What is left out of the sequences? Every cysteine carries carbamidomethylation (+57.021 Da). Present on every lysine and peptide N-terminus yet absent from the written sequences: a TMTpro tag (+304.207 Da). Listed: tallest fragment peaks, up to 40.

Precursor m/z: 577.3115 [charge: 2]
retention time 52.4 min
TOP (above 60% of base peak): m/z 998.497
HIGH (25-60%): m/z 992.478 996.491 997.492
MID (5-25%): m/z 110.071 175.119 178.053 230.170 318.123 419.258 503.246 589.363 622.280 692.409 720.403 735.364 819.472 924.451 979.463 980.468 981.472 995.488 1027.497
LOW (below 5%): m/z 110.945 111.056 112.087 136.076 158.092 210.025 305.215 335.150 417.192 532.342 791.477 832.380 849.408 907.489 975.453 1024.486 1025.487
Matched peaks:
175.119 → y1 +R
335.150 → y2 +C
622.280 → y5 +GMV
735.364 → y6 +L
419.258 → b1 +N
532.342 → b2 +L
589.363 → b3 +G
720.403 → b4 +M
819.472 → b5 +V
158.092 → y1-NH3
318.123 → y2-NH3
417.192 → y3-NH3
692.409 → a4
791.477 → a5
112.087 → immonium R-NH3
305.215 → intact tag
Sequence: NLGMVCR, probability 0.99
Modifications: only the fixed ones | Theoretical neutral mass: 1152.6068 Da | Mass error: +1.4 ppm | Bonds covered: 6 of 6 | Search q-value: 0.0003 | Source protein: WASH complex subunit 5 (Washc5, Q8C2E7)

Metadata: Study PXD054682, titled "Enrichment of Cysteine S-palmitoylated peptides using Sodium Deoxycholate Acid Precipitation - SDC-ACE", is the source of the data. The study's record names Acyrthosiphon pisum and Mus musculus. The sample: material: tissue membrane protein fraction (pooled TMT mix of six tissues); tmt channels: kidney, heart, brain, liver, brown adipose tissue, white adipose tissue (2 replicates each), tissue mixture; extract: SDC-ACE enriched de-palmitoylated peptides; method: TMTpro labelling, high pH RP fractionation, Orbitrap Exploris 480, HCD; fraction: high pH fraction 05. Digestion enzyme: trypsin. Fragmentation: HCD.